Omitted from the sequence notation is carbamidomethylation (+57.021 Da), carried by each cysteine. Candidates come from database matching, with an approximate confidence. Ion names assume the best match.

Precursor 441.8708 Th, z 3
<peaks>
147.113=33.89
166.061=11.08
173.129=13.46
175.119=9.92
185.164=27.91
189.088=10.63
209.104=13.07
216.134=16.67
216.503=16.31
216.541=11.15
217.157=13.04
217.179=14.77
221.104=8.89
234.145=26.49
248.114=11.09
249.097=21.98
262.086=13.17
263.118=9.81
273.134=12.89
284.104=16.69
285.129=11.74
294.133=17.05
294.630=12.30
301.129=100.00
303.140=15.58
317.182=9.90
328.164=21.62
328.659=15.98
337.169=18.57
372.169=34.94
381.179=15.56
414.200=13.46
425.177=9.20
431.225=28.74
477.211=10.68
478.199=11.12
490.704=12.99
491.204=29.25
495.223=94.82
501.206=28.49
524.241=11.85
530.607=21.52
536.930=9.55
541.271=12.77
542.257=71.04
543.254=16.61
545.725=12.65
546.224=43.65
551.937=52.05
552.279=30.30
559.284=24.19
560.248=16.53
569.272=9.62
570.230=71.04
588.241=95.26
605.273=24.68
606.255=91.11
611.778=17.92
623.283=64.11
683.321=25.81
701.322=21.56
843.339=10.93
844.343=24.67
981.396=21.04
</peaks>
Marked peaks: y1 +K = 147.113 | y2 +S = 234.145 | y3 +M[Oxidation] = 381.179 | y4 +N = 495.223 | y4^2 = 248.114 | y5 +Q = 623.283 | b2 +YH = 301.129 | b3 +A = 372.169 | b4 +E = 501.206 | b5 +S = 588.241 | b6 +L = 701.322 | b9^2 +QNM[Oxidation] = 545.725 | y2-18 = 216.134 | y3-64 = 317.182 | y4-64 = 431.225 | y4-18 = 477.211 | y4-17 = 478.199 | y5-64 = 559.284 | y5-18 = 605.273 | y5-17 = 606.255 | y5-18^2 = 303.140 | b5-18 = 570.230 | b6-18 = 683.321 | a2 = 273.134 | a5 = 560.248 | int(HA) = 209.104 | int(NM[Oxidation]) = 262.086 | int(HAES) = 425.177
Call: YHAESLQNM[Oxidation]SK
P(correct): 99%
Modified residues: oxidation on M9; Elemental formula: C55H86N16O20S; Theoretical neutral mass: 1322.5925 Da; Precursor mass error: -1.5 ppm; Intensity explained: 57%; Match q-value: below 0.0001; Precursor neutral mass: 1322.591 Da; Order not shown by the fragments: Y1-H2

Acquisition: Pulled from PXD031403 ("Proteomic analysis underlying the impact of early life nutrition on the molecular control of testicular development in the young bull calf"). Taxon: Bos taurus. Experimental condition: material: testes parenchyma. The sample was digested using trypsin. Note that the data were acquired on Q Exactive with HCD fragmentation.